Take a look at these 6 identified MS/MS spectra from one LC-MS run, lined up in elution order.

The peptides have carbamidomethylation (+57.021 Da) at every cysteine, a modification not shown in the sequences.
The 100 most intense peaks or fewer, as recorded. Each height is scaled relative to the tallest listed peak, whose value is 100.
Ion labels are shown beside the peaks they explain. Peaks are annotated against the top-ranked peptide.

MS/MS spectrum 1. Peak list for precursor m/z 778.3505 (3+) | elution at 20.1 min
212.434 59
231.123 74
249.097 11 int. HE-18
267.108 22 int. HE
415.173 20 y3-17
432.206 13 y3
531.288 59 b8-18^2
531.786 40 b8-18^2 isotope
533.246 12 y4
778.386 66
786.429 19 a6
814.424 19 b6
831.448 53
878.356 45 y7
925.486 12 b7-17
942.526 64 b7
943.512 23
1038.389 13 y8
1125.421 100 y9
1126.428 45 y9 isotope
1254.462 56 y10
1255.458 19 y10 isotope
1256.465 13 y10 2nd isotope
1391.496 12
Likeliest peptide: RIAYFYKHESCGQCTPCR
Assignment confidence: 0.90
Chemical formula: C99H149N31O29S3
Precursor error: -0.1 ppm
Explained intensity: 67%
From protein: NADH-quinone oxidoreductase subunit F (SAMN04488557_2062, A0A1I7NG43)

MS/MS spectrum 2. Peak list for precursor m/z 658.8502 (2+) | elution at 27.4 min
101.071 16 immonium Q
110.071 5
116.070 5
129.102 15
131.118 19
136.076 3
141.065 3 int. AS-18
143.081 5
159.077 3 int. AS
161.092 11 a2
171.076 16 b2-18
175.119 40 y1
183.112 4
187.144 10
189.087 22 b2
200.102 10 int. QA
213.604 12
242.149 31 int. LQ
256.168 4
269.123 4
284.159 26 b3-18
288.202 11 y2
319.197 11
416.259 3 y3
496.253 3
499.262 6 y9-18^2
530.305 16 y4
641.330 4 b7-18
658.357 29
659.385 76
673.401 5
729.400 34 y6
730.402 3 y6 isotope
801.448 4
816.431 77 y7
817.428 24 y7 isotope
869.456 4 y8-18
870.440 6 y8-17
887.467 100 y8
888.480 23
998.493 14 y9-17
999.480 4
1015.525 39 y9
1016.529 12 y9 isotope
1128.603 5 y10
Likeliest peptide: STLQASAQNQLR
Assignment confidence: 0.99
Chemical formula: C53H93N19O20
Precursor error: +1.1 ppm
Explained intensity: 69%

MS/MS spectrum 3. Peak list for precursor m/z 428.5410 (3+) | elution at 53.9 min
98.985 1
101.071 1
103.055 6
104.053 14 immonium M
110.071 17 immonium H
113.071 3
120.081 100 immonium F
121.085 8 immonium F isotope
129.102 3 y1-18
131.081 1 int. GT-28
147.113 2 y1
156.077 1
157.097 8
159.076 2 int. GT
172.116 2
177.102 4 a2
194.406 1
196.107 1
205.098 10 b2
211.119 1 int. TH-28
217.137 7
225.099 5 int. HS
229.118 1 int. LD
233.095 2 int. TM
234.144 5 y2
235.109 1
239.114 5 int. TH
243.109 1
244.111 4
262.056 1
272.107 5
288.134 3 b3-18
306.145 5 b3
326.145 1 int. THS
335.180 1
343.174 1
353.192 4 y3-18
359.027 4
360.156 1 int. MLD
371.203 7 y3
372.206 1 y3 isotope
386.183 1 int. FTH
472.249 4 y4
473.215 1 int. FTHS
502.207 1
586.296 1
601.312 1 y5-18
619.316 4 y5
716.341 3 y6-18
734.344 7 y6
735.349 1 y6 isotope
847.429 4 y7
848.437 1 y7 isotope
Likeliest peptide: FGTMLDFTHSK
Assignment confidence: 0.99
Chemical formula: C58H86N14O17S
Precursor error: -0.3 ppm
Explained intensity: 82%
From protein: Lipid A oxidase (HYPDE_22733, N0AZZ7)

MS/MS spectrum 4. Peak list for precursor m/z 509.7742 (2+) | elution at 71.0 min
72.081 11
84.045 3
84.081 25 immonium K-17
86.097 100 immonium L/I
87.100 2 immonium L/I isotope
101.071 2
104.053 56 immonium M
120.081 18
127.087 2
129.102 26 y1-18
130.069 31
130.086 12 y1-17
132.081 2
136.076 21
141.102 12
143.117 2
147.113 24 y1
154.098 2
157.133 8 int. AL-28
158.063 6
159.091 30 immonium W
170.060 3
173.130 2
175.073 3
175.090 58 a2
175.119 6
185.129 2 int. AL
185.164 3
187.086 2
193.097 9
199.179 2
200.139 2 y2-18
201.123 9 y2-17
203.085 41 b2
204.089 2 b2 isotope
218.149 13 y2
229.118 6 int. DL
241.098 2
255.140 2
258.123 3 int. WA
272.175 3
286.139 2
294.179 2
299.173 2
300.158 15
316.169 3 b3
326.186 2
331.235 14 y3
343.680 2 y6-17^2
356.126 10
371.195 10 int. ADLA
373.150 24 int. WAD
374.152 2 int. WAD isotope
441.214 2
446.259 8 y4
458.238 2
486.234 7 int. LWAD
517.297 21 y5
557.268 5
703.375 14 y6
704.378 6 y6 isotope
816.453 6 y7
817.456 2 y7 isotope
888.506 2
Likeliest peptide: MALWADLAK
Assignment confidence: 0.99
Chemical formula: C47H75N11O12S
Precursor error: +2.1 ppm
Explained intensity: 74%
From protein: Cytochrome P450 (HYPDE_37808, N0B876)

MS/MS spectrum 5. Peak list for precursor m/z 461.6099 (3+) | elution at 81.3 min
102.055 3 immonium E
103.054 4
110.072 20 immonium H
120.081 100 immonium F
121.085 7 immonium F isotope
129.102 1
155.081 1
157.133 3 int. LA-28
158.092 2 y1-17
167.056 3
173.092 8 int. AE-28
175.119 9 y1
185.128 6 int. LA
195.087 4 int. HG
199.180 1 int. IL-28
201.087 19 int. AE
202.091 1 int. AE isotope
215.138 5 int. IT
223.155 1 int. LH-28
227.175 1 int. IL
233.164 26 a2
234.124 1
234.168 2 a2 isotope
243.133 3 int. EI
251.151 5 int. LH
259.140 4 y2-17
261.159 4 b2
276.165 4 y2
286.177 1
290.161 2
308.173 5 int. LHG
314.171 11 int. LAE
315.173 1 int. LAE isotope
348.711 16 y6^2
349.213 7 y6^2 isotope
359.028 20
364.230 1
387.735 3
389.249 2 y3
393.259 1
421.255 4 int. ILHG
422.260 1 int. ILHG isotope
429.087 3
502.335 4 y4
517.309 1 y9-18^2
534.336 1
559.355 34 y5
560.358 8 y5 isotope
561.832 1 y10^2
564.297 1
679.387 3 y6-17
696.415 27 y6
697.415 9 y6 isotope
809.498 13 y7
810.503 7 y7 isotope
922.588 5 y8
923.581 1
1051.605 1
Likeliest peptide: FLAEILHGLITR
Assignment confidence: 0.99
Chemical formula: C65H107N17O16
Precursor error: -0.2 ppm
Explained intensity: 90%

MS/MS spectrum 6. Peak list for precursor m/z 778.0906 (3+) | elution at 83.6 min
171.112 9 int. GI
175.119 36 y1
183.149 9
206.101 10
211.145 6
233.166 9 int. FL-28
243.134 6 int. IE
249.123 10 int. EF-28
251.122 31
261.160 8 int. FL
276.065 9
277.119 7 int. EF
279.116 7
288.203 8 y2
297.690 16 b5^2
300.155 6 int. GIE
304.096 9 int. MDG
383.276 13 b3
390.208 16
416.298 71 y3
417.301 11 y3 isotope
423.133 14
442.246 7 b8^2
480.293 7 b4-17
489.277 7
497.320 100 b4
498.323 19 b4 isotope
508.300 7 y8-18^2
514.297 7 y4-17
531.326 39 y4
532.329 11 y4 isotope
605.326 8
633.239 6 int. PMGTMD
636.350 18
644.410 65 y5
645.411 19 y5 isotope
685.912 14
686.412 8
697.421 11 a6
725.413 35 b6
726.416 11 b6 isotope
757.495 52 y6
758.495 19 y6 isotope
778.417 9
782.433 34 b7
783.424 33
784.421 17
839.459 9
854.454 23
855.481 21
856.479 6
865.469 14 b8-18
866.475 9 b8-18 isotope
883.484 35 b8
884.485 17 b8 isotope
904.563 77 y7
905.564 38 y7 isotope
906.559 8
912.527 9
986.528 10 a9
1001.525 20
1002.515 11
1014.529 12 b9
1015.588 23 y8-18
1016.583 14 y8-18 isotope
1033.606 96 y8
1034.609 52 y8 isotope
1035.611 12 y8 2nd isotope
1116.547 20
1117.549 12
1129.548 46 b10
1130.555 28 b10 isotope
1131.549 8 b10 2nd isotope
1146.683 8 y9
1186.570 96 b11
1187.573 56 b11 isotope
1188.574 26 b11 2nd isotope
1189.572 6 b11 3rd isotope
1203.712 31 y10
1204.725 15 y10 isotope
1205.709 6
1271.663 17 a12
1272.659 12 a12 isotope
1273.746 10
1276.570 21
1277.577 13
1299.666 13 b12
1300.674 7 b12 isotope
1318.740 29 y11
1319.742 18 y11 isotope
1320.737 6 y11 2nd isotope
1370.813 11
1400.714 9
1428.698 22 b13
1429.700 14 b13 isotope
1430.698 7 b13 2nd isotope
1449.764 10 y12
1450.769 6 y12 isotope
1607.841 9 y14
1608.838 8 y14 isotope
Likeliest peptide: RILNPMGTMDGIEFLIDKLR
Assignment confidence: 0.99
Chemical formula: C103H174N28O29S2
Precursor error: +2.4 ppm
Explained intensity: 79%
From protein: Transcription termination factor Rho (rho, A0A1I7NSF4)

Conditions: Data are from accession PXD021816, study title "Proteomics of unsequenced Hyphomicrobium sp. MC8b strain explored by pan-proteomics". The biological source of the sample is Hyphomicrobium sp. MC8b. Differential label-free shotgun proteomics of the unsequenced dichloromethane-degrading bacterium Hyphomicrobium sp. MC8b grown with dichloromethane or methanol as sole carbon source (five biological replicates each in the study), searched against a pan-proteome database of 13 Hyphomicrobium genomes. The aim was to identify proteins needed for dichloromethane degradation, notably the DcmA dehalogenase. Sample conditions: strain: MC8b; material: cells; medium: mineral minimal medium; time: exponential phase; genome: PRJEB40967. The proteins had been digested by trypsin. Spectrometer: Q Exactive HF.